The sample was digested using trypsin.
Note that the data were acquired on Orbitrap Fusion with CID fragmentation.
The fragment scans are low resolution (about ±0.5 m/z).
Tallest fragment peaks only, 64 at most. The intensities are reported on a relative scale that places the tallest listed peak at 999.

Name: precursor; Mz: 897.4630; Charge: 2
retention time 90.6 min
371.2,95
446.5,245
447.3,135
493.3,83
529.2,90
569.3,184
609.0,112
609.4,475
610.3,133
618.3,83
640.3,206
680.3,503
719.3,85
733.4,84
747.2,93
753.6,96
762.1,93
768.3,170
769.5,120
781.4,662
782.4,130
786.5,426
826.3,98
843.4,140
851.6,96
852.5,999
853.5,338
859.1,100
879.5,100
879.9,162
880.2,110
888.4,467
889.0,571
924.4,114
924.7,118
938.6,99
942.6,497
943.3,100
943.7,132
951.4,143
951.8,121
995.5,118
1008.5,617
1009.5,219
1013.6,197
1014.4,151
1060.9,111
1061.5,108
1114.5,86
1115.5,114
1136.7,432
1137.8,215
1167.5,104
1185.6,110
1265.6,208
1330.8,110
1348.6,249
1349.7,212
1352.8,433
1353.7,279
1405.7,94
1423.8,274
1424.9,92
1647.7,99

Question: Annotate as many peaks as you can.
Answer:
446.5  y4
609.4  y5
680.3  y6
781.4  y7
852.5  y8
951.4  y9
1008.5  y10
1136.7  y11
1265.6  y12
1352.8  y13
1423.8  y14
371.2  b4
529.2  b6
786.5  b8
843.4  b9
942.6  b10
1013.6  b11
1114.5  b12
1185.6  b13
1348.6  b14
1405.7  b15
1647.7  b17
640.3  b7-H2O
768.3  b8-H2O
826.3  b9-NH3
924.4  b10-H2O
995.5  b11-H2O
1167.5  b13-H2O
1330.8  b14-H2O
888.4  precursor-H2O++
610.3  y5 M+1
782.4  y7 M+1
853.5  y8 M+1
1009.5  y10 M+1
1014.4  b11 M+1
1137.8  y11 M+1
1349.7  b14 M+1
1353.7  y13 M+1
1424.9  y14 M+1

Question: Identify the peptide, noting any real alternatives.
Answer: GSLLASEQGVATAYGLEK, probability 0.99

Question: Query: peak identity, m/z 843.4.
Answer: The m/z 843.4 peak is b9, meaning the first 9 residues (GSLLASEQG), charge 1+.

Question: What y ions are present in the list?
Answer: y4, y5, y6, y7, y8, y9, y10, y11, y12, y13 and y14.

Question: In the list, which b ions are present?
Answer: b4, b6, b8, b9, b10, b11, b12, b13, b14, b15 and b17.

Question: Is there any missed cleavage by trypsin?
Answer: No site was missed.